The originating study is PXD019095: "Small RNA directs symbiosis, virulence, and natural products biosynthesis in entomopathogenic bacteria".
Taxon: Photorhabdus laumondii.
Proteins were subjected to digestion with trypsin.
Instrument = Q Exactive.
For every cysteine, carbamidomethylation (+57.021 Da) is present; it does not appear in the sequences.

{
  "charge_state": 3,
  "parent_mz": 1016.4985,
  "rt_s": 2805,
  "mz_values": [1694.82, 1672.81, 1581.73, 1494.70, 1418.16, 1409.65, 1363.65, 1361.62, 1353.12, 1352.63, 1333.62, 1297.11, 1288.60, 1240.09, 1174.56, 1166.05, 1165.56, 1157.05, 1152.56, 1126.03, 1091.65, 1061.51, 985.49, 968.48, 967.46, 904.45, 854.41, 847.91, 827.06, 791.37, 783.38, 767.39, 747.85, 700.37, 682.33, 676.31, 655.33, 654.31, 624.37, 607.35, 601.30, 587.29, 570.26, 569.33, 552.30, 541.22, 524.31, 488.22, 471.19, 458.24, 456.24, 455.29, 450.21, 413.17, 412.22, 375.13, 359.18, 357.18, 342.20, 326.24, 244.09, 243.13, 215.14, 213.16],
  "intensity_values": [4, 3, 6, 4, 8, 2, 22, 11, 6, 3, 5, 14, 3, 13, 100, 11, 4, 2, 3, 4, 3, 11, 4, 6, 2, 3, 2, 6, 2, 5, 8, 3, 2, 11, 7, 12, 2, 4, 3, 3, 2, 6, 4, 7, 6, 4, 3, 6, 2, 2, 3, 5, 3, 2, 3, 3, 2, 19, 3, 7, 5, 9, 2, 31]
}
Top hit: LVIENMPEGEQILSMPNHPNKPEMGSR (0.99)
Mods: none
Chemical formula: C129H211N37O42S3
Monoisotopic mass: 3046.4674 Da
Precursor error: +2.0 ppm
Bond coverage: 16 of 26
Organism: Photorhabdus laumondii
Observed mass: 3046.474 Da
Order taken from the database: L1-V2, G9-E10, P16-N17, H18-K21, P22-E23, M24-R27
Matched peaks: 213.16 = b2, 215.14 = internal IE-CO, 243.13 = internal IE, 244.09 = internal EN, 326.24 = b3, 342.20 = internal VIE, 357.18 = internal IEN, 375.13 = internal ENM, 413.17 = internal PEGE, 450.21 = y4, 455.29 = b4, 456.24 = internal VIEN, 488.22 = internal IENM, 541.22 = internal PEGEQ, 552.30 = b5-NH3, 569.33 = b5, 654.31 = internal PEGEQI, 676.31 = y6, 682.33 = y12 2+, 700.37 = b6, 747.85 = y13 2+, 791.37 = y14 2+, 847.91 = y15 2+, 904.45 = y16 2+, 968.48 = y17 2+, 1061.51 = y19 2+, 1126.03 = y20 2+, 1152.56 = y10, 1165.56 = y21-H2O 2+, 1166.05 = y21-NH3 2+, 1174.56 = y21 2+, 1240.09 = y22 2+, 1297.11 = y23 2+, 1352.63 = y24-H2O 2+, 1353.12 = y24-NH3 2+, 1361.62 = y24 2+, 1363.65 = y12, 1409.65 = y25-NH3 2+, 1418.16 = y25 2+, 1494.70 = y13, 1581.73 = y14, 1694.82 = y15